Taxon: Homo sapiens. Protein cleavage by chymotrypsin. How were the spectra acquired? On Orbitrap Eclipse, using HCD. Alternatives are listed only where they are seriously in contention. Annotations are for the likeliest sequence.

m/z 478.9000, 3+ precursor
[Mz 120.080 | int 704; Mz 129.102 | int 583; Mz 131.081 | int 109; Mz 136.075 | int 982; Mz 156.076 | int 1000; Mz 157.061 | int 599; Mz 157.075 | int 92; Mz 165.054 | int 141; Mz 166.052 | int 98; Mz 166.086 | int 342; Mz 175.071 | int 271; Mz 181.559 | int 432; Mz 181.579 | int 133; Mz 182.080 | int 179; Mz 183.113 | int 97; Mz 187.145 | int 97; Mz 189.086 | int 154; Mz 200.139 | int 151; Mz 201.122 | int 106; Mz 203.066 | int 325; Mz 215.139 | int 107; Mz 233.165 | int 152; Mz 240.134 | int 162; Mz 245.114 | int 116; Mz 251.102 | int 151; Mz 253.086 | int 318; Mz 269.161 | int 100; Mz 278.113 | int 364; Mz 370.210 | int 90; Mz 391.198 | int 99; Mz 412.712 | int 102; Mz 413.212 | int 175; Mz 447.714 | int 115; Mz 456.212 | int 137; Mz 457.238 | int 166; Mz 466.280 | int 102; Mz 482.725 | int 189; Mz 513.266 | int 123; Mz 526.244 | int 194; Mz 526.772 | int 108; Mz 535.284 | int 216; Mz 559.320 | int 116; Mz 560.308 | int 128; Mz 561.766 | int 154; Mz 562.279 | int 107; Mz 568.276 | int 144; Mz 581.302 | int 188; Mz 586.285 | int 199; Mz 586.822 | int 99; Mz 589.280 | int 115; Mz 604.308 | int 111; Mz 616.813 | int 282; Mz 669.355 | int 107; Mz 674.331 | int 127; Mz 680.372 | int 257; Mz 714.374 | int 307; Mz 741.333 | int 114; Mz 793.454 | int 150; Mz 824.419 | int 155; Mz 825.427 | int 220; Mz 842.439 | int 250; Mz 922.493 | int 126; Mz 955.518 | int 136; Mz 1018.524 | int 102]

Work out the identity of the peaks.
156.076 -> y(1), 136.075 -> immonium Y, 203.066 -> b(2), 714.374 -> y(6), 616.813 -> y(10)++, 175.071 -> a(2), 842.439 -> y(7), 535.284 -> y(9)++, 586.285 -> y(5), 413.212 -> y(7)-NH3++, 457.238 -> y(4), 824.419 -> y(7)-H2O, 568.276 -> y(5)-H2O, 955.518 -> y(8), 674.331 -> y(11)++, 526.772 -> y(9)-NH3++, 412.712 -> y(7)-H2O++, 269.161 -> y(2), 391.198 -> internal YNI, 370.210 -> y(3)

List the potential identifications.
SDYNIQKESTLH
ID confidence: 99%
Next best: none found

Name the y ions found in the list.
y1, y2, y3, y4, y5, y6, y7, y8, y9, y10 and y11.